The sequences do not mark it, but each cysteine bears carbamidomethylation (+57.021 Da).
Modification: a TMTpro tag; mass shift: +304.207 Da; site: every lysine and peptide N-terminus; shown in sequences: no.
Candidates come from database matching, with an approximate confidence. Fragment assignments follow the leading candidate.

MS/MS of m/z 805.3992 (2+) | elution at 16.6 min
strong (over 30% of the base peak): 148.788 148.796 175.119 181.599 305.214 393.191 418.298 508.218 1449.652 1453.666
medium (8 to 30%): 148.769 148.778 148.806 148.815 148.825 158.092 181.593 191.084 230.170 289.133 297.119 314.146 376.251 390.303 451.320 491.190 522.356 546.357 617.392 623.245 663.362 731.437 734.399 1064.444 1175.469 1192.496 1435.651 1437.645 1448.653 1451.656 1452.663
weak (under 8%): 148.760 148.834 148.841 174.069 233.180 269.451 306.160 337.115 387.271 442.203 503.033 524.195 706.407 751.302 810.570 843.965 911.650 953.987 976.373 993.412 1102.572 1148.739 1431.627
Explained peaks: y1-17 = 158.092 | y1 = 175.119 | y2-17 = 289.133 | tag ion = 305.214 | y2 = 306.160 | int(QAN) = 314.146 | a1 = 390.303 | y3 = 393.191 | b1 = 418.298 | int(QANQ) = 442.203 | y4-17 = 491.190 | y4 = 508.218 | b2 = 546.357 | b3 = 617.392 | y5 = 623.245 | b4 = 731.437 | y6 = 751.302 | y8-17 = 976.373 | y8 = 993.412 | y9 = 1064.444 | b7 = 1102.572 | y10-17 = 1175.469 | y10 = 1192.496
Potential peptides: {"IQANQQDDSMR": "99%"}
Monoisotopic mass: 1608.7851 Da
Precursor error: -0.8 ppm
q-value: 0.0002
Organism: Mus musculus
Observed mass: 1608.784 Da
Order taken from the database: none

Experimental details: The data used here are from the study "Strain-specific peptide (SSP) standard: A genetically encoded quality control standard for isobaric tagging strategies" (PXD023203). Organism: Mus musculus. Sample conditions: material: liver; mixed channels: liver from 8 mouse strains (129S1/SvImJ, A/J, C57BL/6J, CAST/EiJ, NOD/ShiLtJ, NZO/HlLtJ, PWK/PhJ, WSB/EiJ). Protein digestion was performed with trypsin. Precursors were fragmented using HCD; instrument: Orbitrap Eclipse.